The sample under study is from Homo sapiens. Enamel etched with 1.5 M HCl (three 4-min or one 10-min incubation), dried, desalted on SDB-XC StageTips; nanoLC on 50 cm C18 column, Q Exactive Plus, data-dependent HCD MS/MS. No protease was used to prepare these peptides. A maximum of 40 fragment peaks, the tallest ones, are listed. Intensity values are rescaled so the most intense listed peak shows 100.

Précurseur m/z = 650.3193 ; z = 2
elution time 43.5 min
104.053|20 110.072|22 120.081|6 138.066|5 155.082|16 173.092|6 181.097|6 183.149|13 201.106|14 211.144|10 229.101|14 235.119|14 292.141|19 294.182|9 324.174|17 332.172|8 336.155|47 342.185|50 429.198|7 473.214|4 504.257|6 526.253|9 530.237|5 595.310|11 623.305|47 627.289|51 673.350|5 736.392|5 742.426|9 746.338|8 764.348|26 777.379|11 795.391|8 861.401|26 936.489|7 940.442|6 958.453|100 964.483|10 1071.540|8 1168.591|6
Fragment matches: 336.155 y3 | 473.214 y4 | 530.237 y5 | 627.289 y6 | 764.348 y7 | 861.401 y8 | 958.453 y9 | 1071.540 y10 | 1168.591 y11 | 229.101 b2 | 342.185 b3 | 673.350 b6 | 964.483 b9 | 324.174 b3-18 | 201.106 a2 | 936.489 a9 | 155.082 int(PG) | 183.149 int(PL-28) | 211.144 int(PL) | 235.119 int(PH) | 292.141 int(HPG) | 332.172 int(PPH) | 429.198 int(HPGH) | 526.253 int(PHPGH) | 623.305 int(PPHPGH) | 104.053 immonium M | 110.072 immonium H
Rank 1: MPLPPHPGHPGY, probability 0.99
PTMs: none
Chemical formula: C61H86N16O14S
Precursor error: +0.8 ppm
Backbone bonds with an ion: 9 of 11
Observed mass: 1298.624 Da